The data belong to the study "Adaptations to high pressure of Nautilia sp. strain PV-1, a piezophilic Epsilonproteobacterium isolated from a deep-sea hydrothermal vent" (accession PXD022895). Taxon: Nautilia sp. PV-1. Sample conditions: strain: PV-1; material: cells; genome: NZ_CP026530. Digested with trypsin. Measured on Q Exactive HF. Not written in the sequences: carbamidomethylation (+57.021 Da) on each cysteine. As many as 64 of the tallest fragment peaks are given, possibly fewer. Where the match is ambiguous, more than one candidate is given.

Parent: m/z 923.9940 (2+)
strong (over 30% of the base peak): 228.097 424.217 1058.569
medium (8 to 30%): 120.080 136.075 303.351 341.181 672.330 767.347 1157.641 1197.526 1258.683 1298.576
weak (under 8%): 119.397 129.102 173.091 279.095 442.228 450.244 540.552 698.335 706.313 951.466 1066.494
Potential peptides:
- (+42.01)-ANLTFTVPQTELELTK: 40%
Observed mass: 1845.973 Da
Labelled peaks:
- Imm-F, 120.080
- y1-H2O+, 129.102
- b2+, 228.097
- b3+, 341.181
- b4-H2O+, 424.217
- b4+, 442.228
- b6-H2O+, 672.330
- int. PQTELE, 698.335
- y9+, 1058.569
- y10+, 1157.641
- y11+, 1258.683